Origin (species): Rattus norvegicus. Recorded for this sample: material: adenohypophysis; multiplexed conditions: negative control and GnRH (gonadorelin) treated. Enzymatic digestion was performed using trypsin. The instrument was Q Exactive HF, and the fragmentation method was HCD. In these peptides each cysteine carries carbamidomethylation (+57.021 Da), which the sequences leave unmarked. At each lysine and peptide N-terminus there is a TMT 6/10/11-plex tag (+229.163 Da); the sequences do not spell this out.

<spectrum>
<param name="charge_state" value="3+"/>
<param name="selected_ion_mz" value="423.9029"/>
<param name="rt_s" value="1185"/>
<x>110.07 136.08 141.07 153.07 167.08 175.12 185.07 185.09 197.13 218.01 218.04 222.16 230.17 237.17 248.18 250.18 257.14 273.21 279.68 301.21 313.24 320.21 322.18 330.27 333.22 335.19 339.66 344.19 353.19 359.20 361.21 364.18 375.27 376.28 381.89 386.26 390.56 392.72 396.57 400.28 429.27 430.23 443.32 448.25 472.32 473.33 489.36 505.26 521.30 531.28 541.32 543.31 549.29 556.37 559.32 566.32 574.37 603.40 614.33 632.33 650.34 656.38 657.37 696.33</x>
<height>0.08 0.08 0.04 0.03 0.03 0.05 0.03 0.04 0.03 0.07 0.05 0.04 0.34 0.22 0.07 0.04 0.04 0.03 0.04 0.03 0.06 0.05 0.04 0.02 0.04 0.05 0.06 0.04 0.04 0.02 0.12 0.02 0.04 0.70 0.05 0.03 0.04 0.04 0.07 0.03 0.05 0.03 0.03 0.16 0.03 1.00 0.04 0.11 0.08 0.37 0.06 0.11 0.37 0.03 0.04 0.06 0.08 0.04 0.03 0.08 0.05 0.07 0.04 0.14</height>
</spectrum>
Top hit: MSTM[+15.9949]TPK (prob. 0.99)
Precursor error: -0.4 ppm
Bond coverage: 6 of 6
Residues whose order the peaks leave open: none
Peaks accounted for:
intact tag: 230.17
y2^2+: 237.17
a1: 333.22
b1: 361.21
y1: 376.28
b2-H2O: 430.23
b2: 448.25
y2: 473.33
a3: 521.30
b3-H2O: 531.28
b3: 549.29
y3-H2O: 556.37
y3: 574.37
b4-CH4SO: 632.33
b4: 696.33